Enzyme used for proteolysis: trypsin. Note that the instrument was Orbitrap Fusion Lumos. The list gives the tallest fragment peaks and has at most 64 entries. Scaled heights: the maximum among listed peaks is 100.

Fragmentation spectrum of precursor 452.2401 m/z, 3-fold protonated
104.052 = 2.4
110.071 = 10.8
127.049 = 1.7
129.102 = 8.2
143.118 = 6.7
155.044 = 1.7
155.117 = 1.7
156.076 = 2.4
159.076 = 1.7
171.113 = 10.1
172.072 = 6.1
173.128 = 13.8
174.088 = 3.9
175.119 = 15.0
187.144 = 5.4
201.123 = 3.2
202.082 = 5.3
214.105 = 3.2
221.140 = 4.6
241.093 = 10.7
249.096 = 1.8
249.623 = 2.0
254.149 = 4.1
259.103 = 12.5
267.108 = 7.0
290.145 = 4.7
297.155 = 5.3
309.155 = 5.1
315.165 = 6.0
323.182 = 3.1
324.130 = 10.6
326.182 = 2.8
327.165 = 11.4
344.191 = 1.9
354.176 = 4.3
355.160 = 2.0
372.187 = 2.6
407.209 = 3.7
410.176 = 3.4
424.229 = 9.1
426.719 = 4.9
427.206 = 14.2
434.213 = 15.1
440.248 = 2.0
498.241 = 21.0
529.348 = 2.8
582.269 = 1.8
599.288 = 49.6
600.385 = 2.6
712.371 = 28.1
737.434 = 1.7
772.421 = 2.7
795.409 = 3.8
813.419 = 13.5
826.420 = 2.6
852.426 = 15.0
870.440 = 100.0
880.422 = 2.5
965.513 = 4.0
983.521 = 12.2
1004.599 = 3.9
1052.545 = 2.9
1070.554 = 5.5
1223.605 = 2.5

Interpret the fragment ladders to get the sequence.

For the precursor at m/z 452.2401 in charge state 3+, the neutral mass is 1353.698 Da.

y ladder as read from the C-terminus, with water plus a proton (19.018) as the base:
y1 175.119: +156.101 = R
y2 290.145: +115.026 = D
y3 427.206: +137.061 = H
y4 498.241: +71.035 = A
y5 599.288: +101.047 = T
y6 712.371: +113.083 = L/I
y7 813.419: +101.048 = T
y8 870.440: +57.021 = G
y9 983.521: +113.081 = L/I
y10 1070.554: +87.033 = S
How far from the last y ion to MH+? 284.15 = possibly Q + R (order not shown)

b series read N-terminus first; origin at a proton (1.007):
b2 171.113: +170.106 = possibly A + V, or G + L/I (order not shown)
b4 372.187: +201.074 = possibly N + S (order not shown)

From b 171.113, y 1070.554 and the neutral mass: 114.05 = N

Putting the steps together: <gap 170.106>NSLGTLTAHDR. This is not a full sequence. L = Leu or Ile.

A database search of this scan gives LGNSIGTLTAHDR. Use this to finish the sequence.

The gap of 170.106 is LG, calculated 170.106.
Total: 1353.700 Da calculated, 1353.698 Da from the precursor.

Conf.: near certain, 99%
Peaks accounted for: {"y8": 870.440, "y5": 599.288, "y6": 712.371, "y4": 498.241, "y8-H2O": 852.426, "y1": 175.119, "y3": 427.206, "SI-CO internal": 173.128, "y7": 813.419, "GNS internal": 259.103, "y9": 983.521, "imm(H)": 110.071, "GNS-H2O internal": 241.093, "AHD internal": 324.130, "b2": 171.113, "a2": 143.118, "GN internal": 172.072, "NSI internal": 315.165, "y10": 1070.554, "NS internal": 202.082, "NSI-H2O internal": 297.155, "y8-H2O^2": 426.719, "y2": 290.145, "b4-H2O": 354.176, "y9-H2O": 965.513, "NS-CO internal": 174.088, "y7-H2O": 795.409, "y7^2": 407.209, "y3-NH3": 410.176, "SI internal": 201.123, "y3^2": 214.105, "y10-H2O": 1052.545, "b4": 372.187, "y12-H2O": 1223.605, "y4^2": 249.623, "b4-NH3": 355.160, "a4": 344.191, "GT internal": 159.076}